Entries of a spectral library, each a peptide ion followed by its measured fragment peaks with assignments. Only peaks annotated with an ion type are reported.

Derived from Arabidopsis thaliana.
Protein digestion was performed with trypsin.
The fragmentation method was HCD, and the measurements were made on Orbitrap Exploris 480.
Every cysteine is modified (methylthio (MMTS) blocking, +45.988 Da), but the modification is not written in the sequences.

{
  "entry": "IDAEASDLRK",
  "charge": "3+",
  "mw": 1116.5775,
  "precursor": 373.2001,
  "peak_list": [[129.103,129,"y1-H2O+"],[130.087,47,"y1-NH3+"],[141.066,75,"internal AS-H2O"],[147.113,81,"y1+"],[159.077,836,"internal AS"],[173.093,352,"internal AE-CO"],[183.077,40,"internal AE-H2O"],[187.072,596,"internal DA"],[201.088,310,"internal AE"],[201.124,142,"a2+"],[208.653,56,"y3++"],[229.119,159,"b2+"],[272.125,38,"internal AEA"],[298.104,60,"internal DAE-H2O"],[303.214,54,"y2+"],[309.683,108,"y5++"],[316.115,294,"internal DAE"],[345.202,151,"y6++"],[387.153,41,"internal DAEA"],[400.718,379,"y7-H2O++"],[409.723,123,"y7++"],[416.299,641,"y3+"],[445.241,126,"y8++"],[493.750,51,"y9-H2O++"],[502.755,168,"y9++"],[531.327,201,"y4+"],[618.358,570,"y5+"],[671.388,57,"y6-H2O+"],[689.396,1000,"y6+"],[800.428,125,"y7-H2O+"],[818.439,396,"y7+"]]
}
Reliability: 0.99

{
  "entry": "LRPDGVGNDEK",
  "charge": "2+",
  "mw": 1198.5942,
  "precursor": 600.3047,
  "peak_list": [[129.103,341,"y1-H2O+"],[130.087,229,"y1-NH3+"],[147.113,347,"y1+"],[253.167,366,"b2-NH3+"],[258.145,429,"y2-H2O+"],[270.194,233,"b2+"],[276.156,331,"y2+"],[287.098,54,"internal GND"],[391.181,63,"y3+"],[462.731,82,"b9++"],[465.713,60,"y9++"],[482.274,264,"b4+"],[539.295,75,"b5+"],[562.246,73,"y5+"],[591.297,96,"prec-H2O++"],[591.792,138,"prec-NH3++"],[610.368,53,"a6+"],[638.362,227,"b6+"],[695.383,92,"b7+"],[718.337,126,"y7+"],[809.428,126,"b8+"],[907.433,46,"b9-NH3+"],[912.401,45,"y9-H2O+"],[924.456,1000,"b9+"],[930.417,212,"y9+"],[1025.502,104,"a10+"],[1053.498,238,"b10+"]]
}
Reliability: 0.99

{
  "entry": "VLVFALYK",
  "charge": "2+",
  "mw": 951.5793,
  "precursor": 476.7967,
  "peak_list": [[120.081,195,"F immonium"],[129.102,105,"y1-H2O+"],[136.076,1000,"Y immonium"],[147.113,118,"y1+"],[185.165,955,"a2+"],[213.160,450,"b2+"],[310.177,352,"y2+"],[318.182,357,"internal VFA"],[332.198,112,"internal FAL"],[423.262,119,"y3+"],[431.266,132,"internal LVFA"],[494.297,178,"y4+"],[641.367,343,"y5+"],[740.436,518,"y6+"],[853.520,152,"y7+"]]
}
Reliability: 0.99

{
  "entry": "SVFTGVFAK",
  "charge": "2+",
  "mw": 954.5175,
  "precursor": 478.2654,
  "peak_list": [[120.081,331,"F immonium"],[129.103,62,"y1-H2O+"],[130.087,24,"y1-NH3+"],[147.113,51,"y1+"],[159.113,1000,"a2+"],[187.108,222,"b2+"],[200.140,12,"y2-H2O+"],[218.151,75,"y2+"],[219.114,17,"internal FA"],[221.129,64,"internal FT-CO"],[249.124,53,"internal FT"],[258.145,37,"internal TGV"],[288.136,36,"internal FTG-H2O"],[304.166,32,"internal GVF"],[306.146,24,"internal FTG"],[334.177,13,"b3+"],[365.219,153,"y3+"],[405.214,52,"internal VFTG"],[464.290,20,"y4+"],[521.310,165,"y5+"],[604.350,17,"y6-H2O+"],[622.358,185,"y6+"],[751.417,43,"y7-H2O+"],[769.426,386,"y7+"]]
}
Reliability: 0.99